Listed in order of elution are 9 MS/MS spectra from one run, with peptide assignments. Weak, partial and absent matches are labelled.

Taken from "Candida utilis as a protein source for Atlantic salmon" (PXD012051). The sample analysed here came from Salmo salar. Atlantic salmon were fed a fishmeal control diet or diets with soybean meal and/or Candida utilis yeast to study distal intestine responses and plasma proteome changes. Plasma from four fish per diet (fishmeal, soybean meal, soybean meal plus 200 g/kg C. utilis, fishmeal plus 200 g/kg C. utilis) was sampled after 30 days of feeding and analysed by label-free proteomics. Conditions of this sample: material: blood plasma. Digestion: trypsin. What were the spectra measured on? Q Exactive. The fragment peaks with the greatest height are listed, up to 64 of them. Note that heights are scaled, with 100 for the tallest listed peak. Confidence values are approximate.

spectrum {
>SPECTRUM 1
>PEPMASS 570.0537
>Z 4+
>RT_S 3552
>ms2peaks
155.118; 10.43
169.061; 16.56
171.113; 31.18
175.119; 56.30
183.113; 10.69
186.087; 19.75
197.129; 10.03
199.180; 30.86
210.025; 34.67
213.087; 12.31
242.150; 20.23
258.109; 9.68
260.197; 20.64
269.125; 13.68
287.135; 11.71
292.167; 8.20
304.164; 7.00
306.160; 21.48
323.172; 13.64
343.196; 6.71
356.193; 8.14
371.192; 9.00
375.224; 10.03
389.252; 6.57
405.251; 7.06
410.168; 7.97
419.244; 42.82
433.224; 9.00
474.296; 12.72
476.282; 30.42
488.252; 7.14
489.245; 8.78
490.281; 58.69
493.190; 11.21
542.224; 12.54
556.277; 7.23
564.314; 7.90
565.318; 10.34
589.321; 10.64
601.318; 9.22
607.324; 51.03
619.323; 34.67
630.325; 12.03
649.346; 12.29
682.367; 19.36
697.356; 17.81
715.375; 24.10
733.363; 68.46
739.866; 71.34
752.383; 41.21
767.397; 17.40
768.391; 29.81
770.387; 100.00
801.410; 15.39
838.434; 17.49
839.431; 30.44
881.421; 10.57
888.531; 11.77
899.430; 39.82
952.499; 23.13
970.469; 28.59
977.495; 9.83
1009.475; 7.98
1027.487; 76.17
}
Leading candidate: not identified
Neutral mass: 2276.186 Da

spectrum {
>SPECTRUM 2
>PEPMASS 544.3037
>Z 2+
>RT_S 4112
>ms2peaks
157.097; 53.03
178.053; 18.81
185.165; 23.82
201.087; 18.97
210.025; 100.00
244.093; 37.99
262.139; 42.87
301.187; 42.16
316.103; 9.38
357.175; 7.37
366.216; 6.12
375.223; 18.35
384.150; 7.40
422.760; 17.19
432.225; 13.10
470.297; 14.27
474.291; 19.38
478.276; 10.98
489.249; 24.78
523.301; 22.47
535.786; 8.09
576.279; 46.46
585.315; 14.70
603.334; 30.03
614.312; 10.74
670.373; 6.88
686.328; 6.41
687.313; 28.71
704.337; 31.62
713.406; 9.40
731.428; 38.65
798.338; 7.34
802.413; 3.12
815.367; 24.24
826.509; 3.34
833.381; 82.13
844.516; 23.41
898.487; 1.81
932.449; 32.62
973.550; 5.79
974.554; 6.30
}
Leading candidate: [+43.0058]-AELKEVLDK
Certainty: 85%
Could also be: none close
Modified residues: carbamylation on the N-terminus | Elemental formula: C47H82N12O17 | Share of listed intensity explained: 32% | Neutral mass: 1086.593 Da | Order taken from the database: D8-K9
Fragment assignments: 244.093 b2, 262.139 y2, 357.175 b3, 366.216 y6++, 375.223 y3, 422.760 y7++, 470.297 int. LKEV, 474.291 y4, 478.276 y8-H2O++, 535.786 parent-NH3++, 603.334 y5, 614.312 b5, 731.428 y6, 826.509 y7-H2O, 844.516 y7, 973.550 y8, 974.554 y8 iso1

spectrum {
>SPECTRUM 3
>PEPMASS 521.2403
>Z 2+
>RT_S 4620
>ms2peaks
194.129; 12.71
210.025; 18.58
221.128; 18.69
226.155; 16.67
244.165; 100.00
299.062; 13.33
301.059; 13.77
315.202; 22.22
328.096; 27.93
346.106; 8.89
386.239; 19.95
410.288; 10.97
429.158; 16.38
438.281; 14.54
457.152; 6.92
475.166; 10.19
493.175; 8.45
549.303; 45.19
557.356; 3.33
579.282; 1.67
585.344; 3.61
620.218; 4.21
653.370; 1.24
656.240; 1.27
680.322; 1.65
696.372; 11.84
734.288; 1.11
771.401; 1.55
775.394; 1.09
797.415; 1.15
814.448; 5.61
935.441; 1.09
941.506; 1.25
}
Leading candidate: C[+39.9949]TTFYAAPK
Certainty: 75%
Could also be: none close
Neutral mass: 1040.466 Da
Fragment assignments: 226.155 y2-H2O, 244.165 y2, 315.202 y3, 328.096 b3-H2O, 346.106 b3, 386.239 y4, 475.166 b4-H2O, 493.175 b4, 549.303 y5, 656.240 b5, 696.372 y6, 797.415 y7

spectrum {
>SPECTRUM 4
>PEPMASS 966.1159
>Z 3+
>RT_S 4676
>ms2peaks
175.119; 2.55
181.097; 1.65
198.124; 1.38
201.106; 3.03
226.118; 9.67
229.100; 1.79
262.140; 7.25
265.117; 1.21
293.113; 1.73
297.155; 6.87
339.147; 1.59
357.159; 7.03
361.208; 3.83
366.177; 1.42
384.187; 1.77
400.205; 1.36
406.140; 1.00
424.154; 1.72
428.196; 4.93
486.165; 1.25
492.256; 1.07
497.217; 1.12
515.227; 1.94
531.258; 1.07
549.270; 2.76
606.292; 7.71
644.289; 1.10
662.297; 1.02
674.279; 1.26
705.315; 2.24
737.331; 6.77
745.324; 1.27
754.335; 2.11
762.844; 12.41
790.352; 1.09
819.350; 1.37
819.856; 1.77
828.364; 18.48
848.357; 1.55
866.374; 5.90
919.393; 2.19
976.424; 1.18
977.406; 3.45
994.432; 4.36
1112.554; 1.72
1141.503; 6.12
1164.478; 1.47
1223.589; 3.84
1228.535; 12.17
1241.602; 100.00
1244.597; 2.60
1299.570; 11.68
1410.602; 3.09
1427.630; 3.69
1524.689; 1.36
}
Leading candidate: SSRLQSYSDTDRQMAGPSHGQ[+0.9840]GGMALR with an M+2 precursor
Certainty: 25%
Could also be: SSRLQSYSDTDRQMAGPSHGQGGMALR with an M+3 precursor - 20%; WMDTRQVVM[+15.9949]C[+57.0215]SSIHKSYSGDHISR - 15%
Neutral mass: 2895.326 Da (M+2 peak)
Fragment assignments, taking the likeliest candidate: 175.119 y1, 754.335 b13-NH3++, 762.844 b13++, 819.856 b14-NH3++, 828.364 b14++, 1524.689 b13

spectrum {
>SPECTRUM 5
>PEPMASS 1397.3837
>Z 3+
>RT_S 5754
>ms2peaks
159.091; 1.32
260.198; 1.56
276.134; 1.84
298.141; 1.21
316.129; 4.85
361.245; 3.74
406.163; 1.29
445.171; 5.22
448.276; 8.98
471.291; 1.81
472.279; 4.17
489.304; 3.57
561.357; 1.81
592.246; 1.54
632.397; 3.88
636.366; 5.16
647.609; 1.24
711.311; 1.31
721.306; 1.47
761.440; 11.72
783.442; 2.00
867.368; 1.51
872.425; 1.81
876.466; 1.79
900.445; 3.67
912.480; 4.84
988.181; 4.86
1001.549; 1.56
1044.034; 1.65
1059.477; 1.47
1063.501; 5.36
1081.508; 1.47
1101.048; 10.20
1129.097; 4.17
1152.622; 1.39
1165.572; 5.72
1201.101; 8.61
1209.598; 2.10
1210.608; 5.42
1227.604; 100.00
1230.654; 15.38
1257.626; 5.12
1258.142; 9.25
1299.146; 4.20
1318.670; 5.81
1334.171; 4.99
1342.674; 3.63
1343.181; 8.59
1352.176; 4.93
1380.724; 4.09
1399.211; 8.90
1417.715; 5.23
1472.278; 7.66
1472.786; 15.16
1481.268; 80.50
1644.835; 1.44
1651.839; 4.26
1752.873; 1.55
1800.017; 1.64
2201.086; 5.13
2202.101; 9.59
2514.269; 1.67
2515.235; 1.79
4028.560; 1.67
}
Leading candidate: unknown
Neutral mass: 4189.129 Da

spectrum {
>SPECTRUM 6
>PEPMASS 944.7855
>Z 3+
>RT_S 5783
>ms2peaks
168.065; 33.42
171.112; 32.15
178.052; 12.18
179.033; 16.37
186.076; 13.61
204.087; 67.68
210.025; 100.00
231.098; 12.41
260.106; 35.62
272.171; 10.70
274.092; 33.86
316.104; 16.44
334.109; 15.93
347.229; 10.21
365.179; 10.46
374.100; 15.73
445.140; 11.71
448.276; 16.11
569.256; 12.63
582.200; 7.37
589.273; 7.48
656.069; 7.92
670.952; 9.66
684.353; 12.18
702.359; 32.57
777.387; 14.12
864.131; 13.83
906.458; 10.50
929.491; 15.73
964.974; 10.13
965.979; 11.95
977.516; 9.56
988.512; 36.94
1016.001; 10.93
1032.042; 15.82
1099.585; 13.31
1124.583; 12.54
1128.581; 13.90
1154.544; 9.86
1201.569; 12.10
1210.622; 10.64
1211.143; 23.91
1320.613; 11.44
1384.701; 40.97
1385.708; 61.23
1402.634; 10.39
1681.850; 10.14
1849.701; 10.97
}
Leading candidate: GLEM[+15.9949]DAVAVTEEGQPYFFKGDHVFK with an M+2 precursor
Certainty: 90%
Could also be: none close
Modified residues: oxidation on M4 | Elemental formula: C129H188N30O40S | Share of listed intensity explained: 23% | Neutral mass: 2831.335 Da (M+2 peak) | Order taken from the database: G1-L2, E3-Q14, P15-Y16, F18-K19, G20-K25
Fragment assignments: 171.112 b2, 569.256 b6-CH4SO, 684.353 y6-H2O, 702.359 y6, 977.516 y8, 1124.583 y9, 1384.701 y11, 1385.708 y11 iso1

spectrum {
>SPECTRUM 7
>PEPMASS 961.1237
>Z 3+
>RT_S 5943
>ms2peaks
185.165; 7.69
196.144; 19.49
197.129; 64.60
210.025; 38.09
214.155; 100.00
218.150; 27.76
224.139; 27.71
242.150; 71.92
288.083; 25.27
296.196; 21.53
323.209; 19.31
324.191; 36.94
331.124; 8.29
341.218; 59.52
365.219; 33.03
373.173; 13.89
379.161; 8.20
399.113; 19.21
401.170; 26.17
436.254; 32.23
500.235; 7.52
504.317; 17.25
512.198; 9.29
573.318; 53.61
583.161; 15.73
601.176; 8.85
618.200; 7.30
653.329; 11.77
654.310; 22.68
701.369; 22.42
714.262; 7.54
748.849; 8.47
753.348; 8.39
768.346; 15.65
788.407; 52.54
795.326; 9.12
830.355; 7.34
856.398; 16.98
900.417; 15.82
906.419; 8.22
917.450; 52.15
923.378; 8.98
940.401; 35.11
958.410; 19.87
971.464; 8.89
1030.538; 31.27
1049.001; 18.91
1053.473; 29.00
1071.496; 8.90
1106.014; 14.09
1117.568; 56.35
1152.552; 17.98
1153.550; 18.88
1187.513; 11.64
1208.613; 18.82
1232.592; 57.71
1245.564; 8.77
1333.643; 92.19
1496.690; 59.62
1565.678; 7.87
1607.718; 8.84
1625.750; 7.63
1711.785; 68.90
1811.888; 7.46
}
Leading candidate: QLVSNEN[+0.9840]GDLVSQYTDSLESQHAFAK
Certainty: 95%
Could also be: none close
Modified residues: deamidation on N7 | Elemental formula: C123H189N33O47 | Share of listed intensity explained: 76% | Neutral mass: 2880.349 Da | Order taken from the database: Q1-L2, S4-E6, N7-D9, S12-Q13, A25-K26
Fragment assignments: 214.155 a2, 218.150 y2, 224.139 b2-H2O, 242.150 b2, 288.083 int. N[+0.9840]GD, 323.209 b3-H2O, 324.191 b3-NH3, 331.124 int. SNE, 341.218 b3, 365.219 y3, 379.161 int. SQY, 401.170 int. N[+0.9840]GDL, 436.254 y4, 573.318 y5, 653.329 b6-H2O, 654.310 b6-NH3, 701.369 y6, 748.849 y13++, 768.346 b7-H2O, 788.407 y7, 856.398 y15++, 900.417 y8-NH3, 917.450 y8, 940.401 b9-H2O, 958.410 b9, 1030.538 y9, 1053.473 b10-H2O, 1071.496 b10, 1106.014 y20++, 1117.568 y10, 1152.552 b11-H2O, 1153.550 b11-NH3, 1232.592 y11, 1333.643 y12, 1496.690 y13, 1607.718 y14-NH3, 1711.785 y15

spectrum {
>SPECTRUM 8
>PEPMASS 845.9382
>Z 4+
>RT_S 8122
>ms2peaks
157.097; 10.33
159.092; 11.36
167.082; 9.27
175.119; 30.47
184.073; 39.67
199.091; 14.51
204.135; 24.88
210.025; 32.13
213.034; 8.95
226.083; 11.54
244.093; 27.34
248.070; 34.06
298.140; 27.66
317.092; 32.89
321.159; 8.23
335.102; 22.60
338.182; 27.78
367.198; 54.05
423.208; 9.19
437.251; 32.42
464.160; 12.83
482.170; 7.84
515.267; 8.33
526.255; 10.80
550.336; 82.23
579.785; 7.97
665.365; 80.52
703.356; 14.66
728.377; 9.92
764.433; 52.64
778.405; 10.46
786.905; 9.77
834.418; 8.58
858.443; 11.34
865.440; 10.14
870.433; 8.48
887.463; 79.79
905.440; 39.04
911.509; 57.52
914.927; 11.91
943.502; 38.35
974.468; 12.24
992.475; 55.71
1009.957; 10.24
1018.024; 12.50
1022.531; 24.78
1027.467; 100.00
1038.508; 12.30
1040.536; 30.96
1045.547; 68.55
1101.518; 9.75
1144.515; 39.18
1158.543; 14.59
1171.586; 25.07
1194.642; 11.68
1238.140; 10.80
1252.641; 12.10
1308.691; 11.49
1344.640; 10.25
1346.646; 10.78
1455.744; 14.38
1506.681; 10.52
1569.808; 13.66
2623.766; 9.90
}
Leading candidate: KDGITTSMASPSIGFLGFLFTWRSPSQVYGK with an M+2 precursor
Certainty: 90%
Could also be: none close
Modified residues: none | Elemental formula: C156H236N38O44S | Share of listed intensity explained: 27% | Neutral mass: 3379.724 Da (M+2 peak) | Order taken from the database: K1-S7, P11-I13, L16-G17, F18-L19, T21-R23, P25-V28, G30-K31
Fragment assignments: 159.092 imm(W), 204.135 y2, 367.198 y3, 579.785 b12-H2O++, 703.356 b7, 728.377 y12++, 778.405 y7, 834.418 b8, 858.443 y14++, 865.440 y8, 905.440 b9, 943.502 y16++, 974.468 b10-H2O, 992.475 b10, 1045.547 y18++, 1158.543 b12-H2O, 1308.691 y11, 1346.646 b14, 1455.744 y12

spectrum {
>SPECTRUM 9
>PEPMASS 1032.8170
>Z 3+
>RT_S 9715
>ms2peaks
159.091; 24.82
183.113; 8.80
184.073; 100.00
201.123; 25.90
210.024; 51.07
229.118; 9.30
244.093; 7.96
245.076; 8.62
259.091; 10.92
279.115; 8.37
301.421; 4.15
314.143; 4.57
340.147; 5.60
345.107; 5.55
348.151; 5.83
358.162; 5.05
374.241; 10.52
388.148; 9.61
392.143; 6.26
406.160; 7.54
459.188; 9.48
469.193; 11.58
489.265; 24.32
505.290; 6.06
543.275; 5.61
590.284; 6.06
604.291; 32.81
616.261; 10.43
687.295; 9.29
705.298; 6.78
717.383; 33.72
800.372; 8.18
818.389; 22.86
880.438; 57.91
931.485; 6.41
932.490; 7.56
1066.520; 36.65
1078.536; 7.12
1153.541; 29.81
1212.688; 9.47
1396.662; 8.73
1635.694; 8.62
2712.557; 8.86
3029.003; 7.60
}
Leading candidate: EVEEFALLFMVFDENESWYLDDNIK with an M+1 precursor
Certainty: 95%
Could also be: none close
Modified residues: none | Elemental formula: C143H203N29O46S | Share of listed intensity explained: 65% | Neutral mass: 3095.429 Da (M+1 peak) | Order taken from the database: E1-V2, E4-A6, M10-E14, N15-E16, N23-K25
Fragment assignments: 159.091 imm(W), 201.123 a2, 229.118 b2, 244.093 int. EN, 245.076 int. DE, 259.091 int. EE, 279.115 int. FM, 340.147 b3-H2O, 358.162 b3, 374.241 y3, 388.148 int. EEF-H2O, 392.143 int. FDE, 406.160 int. EEF, 469.193 b4-H2O, 489.265 y4, 604.291 y5, 616.261 b5-H2O, 687.295 b6-H2O, 705.298 b6, 717.383 y6, 800.372 b7-H2O, 818.389 b7, 880.438 y7, 931.485 b8, 932.490 b8 iso1, 1066.520 y8, 1078.536 b9, 1153.541 y9, 1396.662 y11